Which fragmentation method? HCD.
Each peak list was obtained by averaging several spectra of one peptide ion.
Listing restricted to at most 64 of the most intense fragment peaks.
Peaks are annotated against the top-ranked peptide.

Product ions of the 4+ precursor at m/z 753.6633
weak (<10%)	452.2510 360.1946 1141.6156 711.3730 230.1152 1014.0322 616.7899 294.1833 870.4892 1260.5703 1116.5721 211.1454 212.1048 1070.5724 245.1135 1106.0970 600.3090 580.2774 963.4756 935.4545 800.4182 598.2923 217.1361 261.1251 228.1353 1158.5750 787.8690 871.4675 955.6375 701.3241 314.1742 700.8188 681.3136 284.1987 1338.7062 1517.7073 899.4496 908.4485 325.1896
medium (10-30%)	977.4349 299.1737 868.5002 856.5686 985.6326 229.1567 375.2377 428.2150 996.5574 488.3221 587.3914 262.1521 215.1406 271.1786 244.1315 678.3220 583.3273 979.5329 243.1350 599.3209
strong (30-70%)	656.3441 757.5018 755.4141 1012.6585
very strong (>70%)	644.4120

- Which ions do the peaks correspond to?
  262.1521 (y2 +SR), 375.2377 (y3 +L), 488.3221 (y4 +L), 587.3914 (y5 +V), 644.4120 (y6 +G), 757.5018 (y7 +L), 856.5686 (y8 +V), 955.6375 (y9 +V), 1012.6585 (y10 +G), 977.4349 (b8), 1260.5703 (b10 +PW), 681.3136 (b11^2 +T), 1517.7073 (b13 +GV), 787.8690 (b14^2 +G), 908.4485 (b17^2 +IGA), 700.8188 (b12-H2O^2), 935.4545 (b18-NH3^2), 212.1048 (int NP), 228.1353 (int GIG), 299.1737 (int GIGA), 701.3241 (b12-H2O^2 13C)

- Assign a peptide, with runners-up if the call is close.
  ADEYVRENPWTGVGIGAAIGVVLGVLLSR, probability 99%

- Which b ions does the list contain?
  b8, b10, b11, b13, b14 and b17.

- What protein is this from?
  Uncharacterized protein YqjD (yqjD, P64581), residues 72 to 100.